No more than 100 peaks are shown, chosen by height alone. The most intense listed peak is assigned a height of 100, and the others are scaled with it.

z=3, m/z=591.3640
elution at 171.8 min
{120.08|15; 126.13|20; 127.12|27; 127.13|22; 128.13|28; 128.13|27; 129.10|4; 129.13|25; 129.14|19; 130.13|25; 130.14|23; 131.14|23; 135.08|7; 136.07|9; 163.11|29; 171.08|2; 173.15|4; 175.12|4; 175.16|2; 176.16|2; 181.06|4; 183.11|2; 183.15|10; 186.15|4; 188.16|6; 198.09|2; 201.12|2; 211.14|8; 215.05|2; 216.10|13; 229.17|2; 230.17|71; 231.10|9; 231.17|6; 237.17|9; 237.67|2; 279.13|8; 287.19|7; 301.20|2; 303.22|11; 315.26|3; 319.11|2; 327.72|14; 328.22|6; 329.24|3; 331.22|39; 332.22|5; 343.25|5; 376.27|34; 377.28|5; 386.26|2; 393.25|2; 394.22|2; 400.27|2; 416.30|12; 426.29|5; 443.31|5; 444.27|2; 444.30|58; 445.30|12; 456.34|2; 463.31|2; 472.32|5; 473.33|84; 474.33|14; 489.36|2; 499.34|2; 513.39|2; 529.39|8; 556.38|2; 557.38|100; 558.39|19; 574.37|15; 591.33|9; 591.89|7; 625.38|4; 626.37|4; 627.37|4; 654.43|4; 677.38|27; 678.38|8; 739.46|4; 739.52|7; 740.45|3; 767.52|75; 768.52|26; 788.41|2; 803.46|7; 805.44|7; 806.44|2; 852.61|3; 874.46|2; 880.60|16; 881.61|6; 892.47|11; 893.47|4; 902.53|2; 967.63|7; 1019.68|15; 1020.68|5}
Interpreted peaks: 376.27 y1, 473.33 y2, 237.17 y2^2, 574.37 y3, 677.38 y4, 805.44 y5, 892.47 y6, 331.22 b1, 444.30 b2, 557.38 b3, 654.43 b4, 767.52 b5, 880.60 b6, 967.63 b7, 788.41 y5-NH3, 394.22 y5-H2O^2, 874.46 y6-H2O, 426.29 b2-H2O, 303.22 a1, 416.30 a2, 529.39 a3, 739.52 a5, 852.61 a6, 183.11 int(IS-H2O), 183.15 int(IP-CO), 198.09 int(SQ-H2O), 201.12 int(IS), 211.14 int(IP), 216.10 int(SQ), 319.11 int(SQC), 230.17 intact tag, 126.13 reporter, 127.12 reporter, 127.13 reporter, 128.13 reporter, 128.13 reporter, 129.13 reporter, 129.14 reporter, 130.13 reporter, 130.14 reporter, 131.14 reporter, 231.17 intact tag iso1, 237.67 y2^2 iso1, 332.22 b1 iso1, 377.28 y1 iso1, 445.30 b2 iso1, 474.33 y2 iso1, 558.39 b3 iso1, 678.38 y4 iso1, 768.52 b5 iso1, 806.44 y5 iso1, 881.61 b6 iso1, 893.47 y6 iso1
Best match: [TMT6plex]-TIIPLISQCTPK[TMT6plex] (strong, 90%)
Modifications: a TMT 6/10/11-plex tag on the N-terminus and a TMT 6/10/11-plex tag on K12
Formula: C75[13C]8H144N16[15N]2O21S
Calculated monoisotopic mass: 1771.0683 Da
Intensity explained: 80%
Bond coverage: 11 of 11

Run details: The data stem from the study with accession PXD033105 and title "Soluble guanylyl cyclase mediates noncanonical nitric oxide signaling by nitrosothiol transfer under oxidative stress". The study's record names Mus musculus and Rattus norvegicus. The study asks how soluble guanylyl cyclase (GC1) alpha subunit transfers nitrosothiols to other proteins (transnitrosation) under oxidative stress, including to oxidized thioredoxin 1 and RhoA. Cysteine S-nitrosation targets were identified by TMT-labelled quantitative proteomics with biotin-switch enrichment of modified peptides. Proteolysis: trypsin. Recorded on Q Exactive HF.